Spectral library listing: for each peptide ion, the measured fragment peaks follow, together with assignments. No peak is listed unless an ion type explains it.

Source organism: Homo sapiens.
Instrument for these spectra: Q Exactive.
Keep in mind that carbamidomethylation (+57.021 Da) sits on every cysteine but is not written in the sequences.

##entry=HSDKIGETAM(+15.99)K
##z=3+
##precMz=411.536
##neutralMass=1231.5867
MZ & I [%] & ion \\
86.097 & 58 & immonium L/I \\
110.071 & 100 & immonium H \\
129.102 & 62 & y1-H2O+ \\
130.086 & 13 & y1-NH3+ \\
147.113 & 18 & y1+ \\
159.076 & 4 & int. GE-CO \\
173.092 & 4 & int. TA \\
187.071 & 5 & int. GE \\
197.103 & 4 & a2+ \\
225.098 & 21 & b2+ \\
225.608 & 13 & b4-H2O++ \\
230.149 & 7 & y2-CH4SO+ \\
270.107 & 3 & int. GET-H2O \\
282.150 & 13 & b5-H2O++ \\
288.117 & 3 & int. GET \\
291.155 & 16 & b5++ \\
294.148 & 10 & y2+ \\
301.186 & 4 & y3-CH4SO+ \\
313.150 & 3 & int. SDK-H2O \\
322.114 & 4 & b3-H2O+ \\
331.161 & 4 & int. SDK \\
340.125 & 12 & b3+ \\
359.155 & 3 & int. GETA \\
365.186 & 5 & y3+ \\
390.202 & 59 & precursor-CH4SO+++ \\
402.234 & 8 & y4-CH4SO+ \\
405.532 & 18 & precursor-H2O+++ \\
434.711 & 3 & b8++ \\
444.247 & 5 & int. SDKI \\
450.208 & 9 & b4-H2O+ \\
461.224 & 9 & b9-H2O++ \\
466.231 & 11 & y4+ \\
468.219 & 26 & b4+ \\
470.229 & 10 & b9++ \\
516.273 & 10 & y10-CH4SO++ \\
531.278 & 4 & y5-CH4SO+ \\
548.271 & 6 & y10++ \\
588.297 & 35 & y6-CH4SO+ \\
595.274 & 3 & y5+ \\
652.295 & 28 & y6+ \\
701.385 & 5 & y7-CH4SO+ \\
765.377 & 3 & y7+ \\
Reliability: 0.99

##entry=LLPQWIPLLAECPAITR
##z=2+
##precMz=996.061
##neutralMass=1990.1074
MZ & I [%] & ion \\
159.092 & 8 & immonium W \\
175.118 & 4 & y1+ \\
199.179 & 5 & a2+ \\
215.139 & 4 & int. IT \\
226.118 & 32 & int. PQ \\
227.175 & 3 & b2+ \\
339.202 & 4 & int. LPQ \\
412.197 & 46 & int. PQW \\
525.280 & 27 & int. LPQW \\
557.337 & 3 & y5+ \\
610.372 & 4 & a5+ \\
638.368 & 12 & b5+ \\
751.450 & 7 & b6+ \\
917.458 & 7 & y8+ \\
1030.551 & 3 & y9+ \\
1240.669 & 100 & y11+ \\
1353.759 & 12 & y12+ \\
1539.833 & 10 & y13+ \\
1764.920 & 5 & y15+ \\
Reliability: 0.99

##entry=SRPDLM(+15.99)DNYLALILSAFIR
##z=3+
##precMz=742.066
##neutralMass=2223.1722
MZ & I [%] & ion \\
175.118 & 12 & y1+ \\
185.128 & 5 & int. LA \\
199.179 & 17 & int. LI-CO \\
227.113 & 7 & b2-NH3+ \\
227.174 & 7 & int. LI \\
244.139 & 8 & b2+ \\
410.257 & 5 & y7++ \\
435.272 & 20 & y3+ \\
456.219 & 5 & b4+ \\
473.208 & 14 & b8++ \\
506.305 & 37 & y4+ \\
546.228 & 8 & b9-NH3++ \\
554.737 & 60 & b9++ \\
569.304 & 7 & b5+ \\
593.339 & 79 & y5+ \\
602.774 & 7 & b10-NH3++ \\
603.272 & 8 & b10-NH3++ iso1 \\
611.283 & 26 & b10++ \\
637.790 & 8 & b11-H2O++ \\
638.293 & 12 & b11-NH3++ \\
646.797 & 43 & b11++ \\
706.422 & 100 & y6+ \\
819.504 & 57 & y7+ \\
932.589 & 39 & y8+ \\
945.410 & 17 & b8+ \\
946.402 & 6 & b8+ iso1 \\
1003.626 & 45 & y9+ \\
1108.475 & 34 & b9+ \\
1116.716 & 10 & y10+ \\
1228.583 & 6 & b11-CH4SO+ \\
1292.588 & 32 & b11+ \\
1405.679 & 22 & b12+ \\
1406.665 & 14 & b12+ iso1 \\
Reliability: 0.99